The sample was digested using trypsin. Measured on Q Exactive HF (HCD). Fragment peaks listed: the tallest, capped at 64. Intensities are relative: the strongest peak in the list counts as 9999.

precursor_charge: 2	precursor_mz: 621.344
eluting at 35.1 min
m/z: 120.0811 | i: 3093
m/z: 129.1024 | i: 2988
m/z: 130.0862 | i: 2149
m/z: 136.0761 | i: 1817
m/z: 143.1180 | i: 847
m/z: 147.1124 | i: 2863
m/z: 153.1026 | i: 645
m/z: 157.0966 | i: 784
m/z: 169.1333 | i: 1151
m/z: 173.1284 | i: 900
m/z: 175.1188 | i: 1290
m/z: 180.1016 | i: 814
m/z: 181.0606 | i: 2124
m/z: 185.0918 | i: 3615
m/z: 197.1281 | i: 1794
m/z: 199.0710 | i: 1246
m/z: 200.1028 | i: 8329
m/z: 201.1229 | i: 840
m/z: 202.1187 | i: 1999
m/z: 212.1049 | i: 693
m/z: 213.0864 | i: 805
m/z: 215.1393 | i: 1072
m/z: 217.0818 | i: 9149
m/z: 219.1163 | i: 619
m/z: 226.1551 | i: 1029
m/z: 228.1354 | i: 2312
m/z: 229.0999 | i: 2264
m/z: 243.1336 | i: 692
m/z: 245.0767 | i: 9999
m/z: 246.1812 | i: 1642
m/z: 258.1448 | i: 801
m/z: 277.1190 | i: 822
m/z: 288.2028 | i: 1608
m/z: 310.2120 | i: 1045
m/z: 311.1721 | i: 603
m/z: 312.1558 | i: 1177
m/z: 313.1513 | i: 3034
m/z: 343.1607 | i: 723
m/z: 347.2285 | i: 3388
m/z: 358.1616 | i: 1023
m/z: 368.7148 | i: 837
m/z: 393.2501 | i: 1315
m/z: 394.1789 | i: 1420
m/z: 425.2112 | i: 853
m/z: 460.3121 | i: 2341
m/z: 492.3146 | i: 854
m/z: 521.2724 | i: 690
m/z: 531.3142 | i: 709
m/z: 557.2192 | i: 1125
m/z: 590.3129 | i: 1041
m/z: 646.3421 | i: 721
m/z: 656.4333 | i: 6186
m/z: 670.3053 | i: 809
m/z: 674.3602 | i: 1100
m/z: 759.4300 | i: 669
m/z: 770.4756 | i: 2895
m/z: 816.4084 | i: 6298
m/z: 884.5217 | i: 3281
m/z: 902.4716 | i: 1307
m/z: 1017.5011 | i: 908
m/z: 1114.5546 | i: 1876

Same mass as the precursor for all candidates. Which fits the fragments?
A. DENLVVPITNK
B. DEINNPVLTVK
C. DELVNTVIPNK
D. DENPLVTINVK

B (DEINNPVLTVK). Matches among the b and y ions: 3 for A, 9 for B, 4 for C and 3 for D.

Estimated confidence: 0.90
Fragment assignments: 129.1024: y1-H2O, 130.0862: y1-NH3, 147.1124: y1, 217.0818: a2, 245.0767: b2, 246.1812: y2, 310.2120: internal PVL, 311.1721: internal NPV, 347.2285: y3, 358.1616: b3, 425.2112: internal NNPV, 460.3121: y4, 656.4333: y6, 770.4756: y7, 884.5217: y8